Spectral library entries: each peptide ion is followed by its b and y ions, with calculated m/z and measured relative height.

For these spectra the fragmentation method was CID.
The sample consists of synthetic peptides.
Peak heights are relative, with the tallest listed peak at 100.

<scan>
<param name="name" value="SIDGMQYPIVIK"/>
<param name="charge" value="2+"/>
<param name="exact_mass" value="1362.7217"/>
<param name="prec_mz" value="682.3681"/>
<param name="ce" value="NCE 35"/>
<mz_array>201.123 260.197 316.150 359.265 373.172 430.766 472.349 496.286 504.212 524.797 569.402 582.310 632.271 638.852 732.465 795.334 860.524 892.387 991.565 1005.471 1048.586 1104.539 1163.613 1217.623 1276.697</mz_array>
<intensity_array>3.6 15.9 7.6 13.7 7.7 2.9 2.9 6.3 13.4 1.8 71.7 50.5 25.8 6.5 100.0 19.5 95.3 1.7 13.3 11.4 26.8 30.5 59.8 33.3 0.1</intensity_array>
<assignment>"b2" "y2" "b3" "y3" "b4" "y7²⁺" "y4" "y8²⁺" "b5" "y9²⁺" "y5" "y10²⁺" "b6" "y11²⁺" "y6" "b7" "y7" "b8" "y8" "b9" "y9" "b10" "y10" "b11" "y11"</assignment>
</scan>

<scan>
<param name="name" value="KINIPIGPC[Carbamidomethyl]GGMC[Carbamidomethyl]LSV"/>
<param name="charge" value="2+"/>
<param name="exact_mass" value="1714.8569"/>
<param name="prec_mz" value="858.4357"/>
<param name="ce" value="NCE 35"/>
<mz_array>242.186 318.202 356.229 417.266 469.313 478.233 497.281 554.303 566.366 609.273 666.295 679.450 699.838 723.316 736.472 756.380 799.896 833.524 883.347 980.400 993.555 1037.421 1050.576 1107.598 1150.505 1238.638 1247.558 1360.642 1398.669 1474.685 1511.753 1587.769 1598.785</mz_array>
<intensity_array>0.2 1.2 2.3 0.1 43.2 2.7 0.6 0.2 1.5 1.0 1.0 32.8 8.6 6.4 8.5 26.7 26.5 4.6 0.8 10.7 5.5 44.7 5.0 2.9 2.7 8.6 100.0 3.5 3.3 2.2 1.2 0.4 0.3</intensity_array>
<assignment>"b2" "y3" "b3" "b8²⁺" "b4" "y4" "b9²⁺" "b11²⁺" "b5" "y5" "y6" "b6" "b13²⁺" "y7" "b7" "b14²⁺" "b15²⁺" "b8" "y8" "y9" "b9" "y10" "b10" "b11" "y11" "b12" "y12" "y13" "b13" "y14" "b14" "y15" "b15"</assignment>
</scan>

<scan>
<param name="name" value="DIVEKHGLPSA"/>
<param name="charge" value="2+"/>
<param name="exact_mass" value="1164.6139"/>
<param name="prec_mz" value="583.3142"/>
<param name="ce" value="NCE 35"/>
<mz_array>177.087 229.118 274.140 291.156 293.166 328.187 355.203 361.695 387.224 390.206 419.725 444.245 446.748 457.229 469.259 495.274 525.801 538.790 585.324 709.399 722.383 779.405 838.442 892.489 937.510 989.541 1050.594 1076.573</mz_array>
<intensity_array>1.4 14.0 53.8 0.5 0.1 5.8 2.1 0.1 4.6 0.2 3.1 1.3 0.9 4.4 59.2 6.8 15.1 6.1 0.1 19.7 1.0 5.6 25.3 100.0 20.3 0.6 0.1 0.1</intensity_array>
<assignment>"y2" "b2" "y3" "y6²⁺" "b5²⁺" "b3" "y7²⁺" "b6²⁺" "y4" "b7²⁺" "y8²⁺" "y5" "b8²⁺" "b4" "y9²⁺" "b9²⁺" "y10²⁺" "b10²⁺" "b5" "y7" "b6" "b7" "y8" "b8" "y9" "b9" "y10" "b10"</assignment>
</scan>

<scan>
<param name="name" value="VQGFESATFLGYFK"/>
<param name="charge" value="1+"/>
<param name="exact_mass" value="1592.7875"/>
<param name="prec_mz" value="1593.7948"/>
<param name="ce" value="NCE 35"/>
<mz_array>457.245 514.266 561.267 627.350 648.299 719.336 774.419 820.384 875.466 946.503 967.452 1033.535 1080.536 1137.557 1162.578 1300.621 1309.646 1366.668 1447.689 1494.726</mz_array>
<intensity_array>1.4 15.5 6.1 31.6 2.0 4.3 57.4 3.3 66.7 28.5 8.8 71.6 17.3 7.9 24.9 25.3 11.9 100.0 18.8 5.9</intensity_array>
<assignment>"y3" "y4" "b5" "y5" "b6" "b7" "y6" "b8" "y7" "y8" "b9" "y9" "b10" "b11" "y10" "b12" "y11" "y12" "b13" "y13"</assignment>
</scan>

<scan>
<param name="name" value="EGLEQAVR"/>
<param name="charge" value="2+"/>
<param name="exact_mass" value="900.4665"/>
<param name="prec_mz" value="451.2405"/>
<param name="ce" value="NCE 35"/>
<mz_array>175.119 187.071 237.145 274.187 300.155 301.666 345.224 358.208 386.719 429.198 473.283 557.257 602.326 628.294 715.410 727.362 772.431</mz_array>
<intensity_array>74.1 3.4 0.1 50.1 4.1 6.9 100.0 13.9 2.0 5.5 77.2 2.2 30.6 2.6 3.4 5.3 2.4</intensity_array>
<assignment>"y1" "b2" "y4²⁺" "y2" "b3" "y5²⁺" "y3" "y6²⁺" "y7²⁺" "b4" "y4" "b5" "y5" "b6" "y6" "b7" "y7"</assignment>
</scan>

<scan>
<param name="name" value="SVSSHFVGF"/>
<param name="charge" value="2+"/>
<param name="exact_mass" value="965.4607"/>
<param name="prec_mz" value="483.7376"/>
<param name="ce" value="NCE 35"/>
<mz_array>166.086 187.108 223.108 249.619 274.140 322.176 323.153 347.171 361.172 372.687 390.687 401.198 440.222 469.245 498.231 606.303 645.299 693.336 744.367 780.367 801.389 879.436</mz_array>
<intensity_array>18.6 23.8 51.0 0.1 2.4 3.2 0.6 0.1 0.1 0.9 12.5 3.0 1.7 2.3 1.8 1.6 6.1 4.4 88.4 100.0 29.1 0.2</intensity_array>
<assignment>"y1" "b2" "y2" "b5²⁺" "b3" "y3" "b6²⁺" "y6²⁺" "b4" "b7²⁺" "y7²⁺" "b8²⁺" "y8²⁺" "y4" "b5" "y5" "b6" "y6" "b7" "y7" "b8" "y8"</assignment>
</scan>

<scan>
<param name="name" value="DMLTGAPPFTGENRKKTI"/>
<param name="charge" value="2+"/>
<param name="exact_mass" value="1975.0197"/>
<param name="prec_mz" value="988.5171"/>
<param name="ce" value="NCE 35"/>
<mz_array>361.245 461.206 489.340 518.228 589.265 597.336 645.441 645.862 686.318 694.388 729.907 744.351 758.418 759.484 783.371 808.398 808.941 865.483 872.446 888.526 922.970 931.004 945.548 1031.487 1046.595 1088.508 1193.664 1217.551 1290.716 1387.769 1458.806 1487.695 1515.828 1615.790 1616.875 1743.885</mz_array>
<intensity_array>2.9 1.3 1.0 0.9 6.3 2.9 3.7 3.7 3.5 72.5 6.5 5.7 13.6 6.4 2.3 1.4 13.3 8.1 29.4 6.1 61.0 100.0 13.6 3.0 4.4 0.5 1.7 1.2 9.4 61.1 1.7 1.8 6.2 4.1 2.7 0.3</intensity_array>
<assignment>"y3" "b4" "y4" "b5" "b6" "y10²⁺" "y5" "y11²⁺" "b7" "y12²⁺" "y13²⁺" "b14²⁺" "y14²⁺" "y6" "b8" "b15²⁺" "y15²⁺" "y16²⁺" "b16²⁺" "y7" "b17²⁺" "y17²⁺" "y8" "b10" "y9" "b11" "y10" "b12" "y11" "y12" "y13" "b14" "y14" "b15" "y15" "b16"</assignment>
</scan>

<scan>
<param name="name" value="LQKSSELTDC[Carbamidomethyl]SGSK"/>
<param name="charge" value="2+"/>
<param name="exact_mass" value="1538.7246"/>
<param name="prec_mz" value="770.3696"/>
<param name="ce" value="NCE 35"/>
<mz_array>234.145 242.150 291.166 370.245 378.198 434.197 444.245 457.277 501.759 538.229 542.235 544.309 625.290 649.798 653.256 673.352 697.317 713.828 754.304 786.436 867.388 887.483 996.430 1002.510 1083.462 1162.541 1170.494 1249.573 1298.589 1306.594 1393.626</mz_array>
<intensity_array>0.9 6.4 0.4 4.9 4.4 1.5 7.5 8.9 0.8 35.4 1.4 2.3 3.5 100.0 17.8 14.6 6.5 15.0 39.3 7.7 23.2 5.4 11.1 23.7 32.5 5.6 69.7 4.2 28.1 3.8 4.2</intensity_array>
<assignment>"y2" "b2" "y3" "b3" "y4" "y8²⁺" "b8²⁺" "b4" "b9²⁺" "y5" "y10²⁺" "b5" "b11²⁺" "y12²⁺" "y6" "b6" "b13²⁺" "y13²⁺" "y7" "b7" "y8" "b8" "y9" "b9" "y10" "b10" "y11" "b11" "y12" "b12" "b13"</assignment>
</scan>

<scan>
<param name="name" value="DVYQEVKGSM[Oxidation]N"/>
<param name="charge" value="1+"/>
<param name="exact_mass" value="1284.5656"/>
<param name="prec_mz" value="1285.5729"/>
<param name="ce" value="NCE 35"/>
<mz_array>378.166 424.150 506.225 552.245 635.267 651.313 734.336 780.356 862.430 908.414 919.452 1006.484 1071.478 1153.519 1170.546</mz_array>
<intensity_array>1.4 1.1 6.9 47.1 69.5 27.7 100.0 12.2 7.0 6.7 52.3 61.3 42.2 52.3 42.4</intensity_array>
<assignment>"b3" "y4" "b4" "y5" "b5" "y6" "b6" "y7" "b7" "y8" "b8" "b9" "y9" "b10" "y10"</assignment>
</scan>

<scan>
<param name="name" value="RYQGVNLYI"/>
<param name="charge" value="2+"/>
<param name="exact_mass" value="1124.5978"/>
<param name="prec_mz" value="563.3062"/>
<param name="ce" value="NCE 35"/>
<mz_array>253.130 295.165 302.664 320.172 359.685 408.249 416.227 448.230 497.759 505.252 522.292 604.320 621.361 678.382 718.363 806.441 831.447 969.504 994.510</mz_array>
<intensity_array>0.1 20.4 0.2 1.1 1.3 1.8 34.5 2.7 100.0 1.3 9.3 15.4 0.3 1.1 6.1 1.1 58.1 0.1 12.1</intensity_array>
<assignment>"b4²⁺" "y2" "b5²⁺" "b2" "b6²⁺" "y3" "b7²⁺" "b3" "b8²⁺" "b4" "y4" "b5" "y5" "y6" "b6" "y7" "b7" "y8" "b8"</assignment>
</scan>

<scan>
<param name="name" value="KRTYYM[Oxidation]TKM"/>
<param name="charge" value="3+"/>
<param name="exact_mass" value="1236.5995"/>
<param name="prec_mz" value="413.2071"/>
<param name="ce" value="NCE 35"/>
<mz_array>143.105 150.058 190.104 263.622 275.161 278.153 285.203 345.153 356.692 379.201 386.251 426.685 430.210 477.209 480.734 526.236 544.781 549.314 555.260 689.300 712.378 852.363 859.413 953.411 960.461</mz_array>
<intensity_array>0.4 14.5 0.3 2.4 1.3 2.2 2.1 7.6 7.4 12.8 100.0 1.9 1.3 3.0 6.5 22.5 66.1 2.5 13.2 5.1 2.6 0.3 0.9 0.2 1.3</intensity_array>
<assignment>"b2²⁺" "y1" "y3²⁺" "y4²⁺" "b4²⁺" "y2" "b2" "y5²⁺" "b5²⁺" "y3" "b3" "y6²⁺" "b6²⁺" "y7²⁺" "b7²⁺" "y4" "b8²⁺" "b4" "y8²⁺" "y5" "b5" "y6" "b6" "y7" "b7"</assignment>
</scan>

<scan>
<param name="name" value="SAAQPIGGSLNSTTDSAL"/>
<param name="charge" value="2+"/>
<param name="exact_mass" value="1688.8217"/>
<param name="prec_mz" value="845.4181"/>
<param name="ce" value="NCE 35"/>
<mz_array>290.171 358.172 405.198 455.225 506.246 568.309 607.293 625.330 682.352 694.325 769.384 808.368 882.468 921.452 996.511 1008.484 1065.506 1083.543 1122.527 1184.591 1235.611 1285.638 1332.664 1400.665 1460.723 1487.697 1558.734</mz_array>
<intensity_array>1.4 52.3 3.7 2.2 4.8 65.5 7.4 11.2 8.9 16.7 14.7 24.3 23.5 7.2 33.4 5.7 13.1 12.3 81.8 19.9 1.0 9.0 100.0 7.6 7.7 8.6 1.4</intensity_array>
<assignment>"y3" "b4" "y4" "b5" "y5" "b6" "y6" "b7" "b8" "y7" "b9" "y8" "b10" "y9" "b11" "y10" "y11" "b12" "y12" "b13" "y13" "b14" "y14" "b15" "y15" "b16" "b17"</assignment>
</scan>

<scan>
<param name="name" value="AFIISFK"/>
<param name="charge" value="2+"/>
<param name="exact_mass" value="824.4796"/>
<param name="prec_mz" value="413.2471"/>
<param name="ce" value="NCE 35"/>
<mz_array>147.113 219.113 294.181 304.194 332.197 377.729 381.213 445.281 494.297 532.313 607.381 679.381 754.450</mz_array>
<intensity_array>0.4 42.3 1.5 3.6 16.4 3.1 10.5 3.9 34.6 1.1 100.0 0.4 2.1</intensity_array>
<assignment>"y1" "b2" "y2" "y5²⁺" "b3" "y6²⁺" "y3" "b4" "y4" "b5" "y5" "b6" "y6"</assignment>
</scan>

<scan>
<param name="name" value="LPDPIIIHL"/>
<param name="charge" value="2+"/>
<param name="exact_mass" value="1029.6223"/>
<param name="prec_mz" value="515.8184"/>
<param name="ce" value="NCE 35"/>
<mz_array>211.144 269.161 304.710 326.171 353.237 382.245 410.750 423.224 450.271 459.276 495.329 536.308 608.413 649.392 705.466 762.476 820.493 899.535 917.545</mz_array>
<intensity_array>4.1 6.2 0.8 16.3 5.6 6.3 9.9 1.3 32.6 100.0 4.8 4.1 3.3 3.4 30.3 6.7 17.2 4.3 6.5</intensity_array>
<assignment>"b2" "y2" "y5²⁺" "b3" "y6²⁺" "y3" "y7²⁺" "b4" "b8²⁺" "y8²⁺" "y4" "b5" "y5" "b6" "y6" "b7" "y7" "b8" "y8"</assignment>
</scan>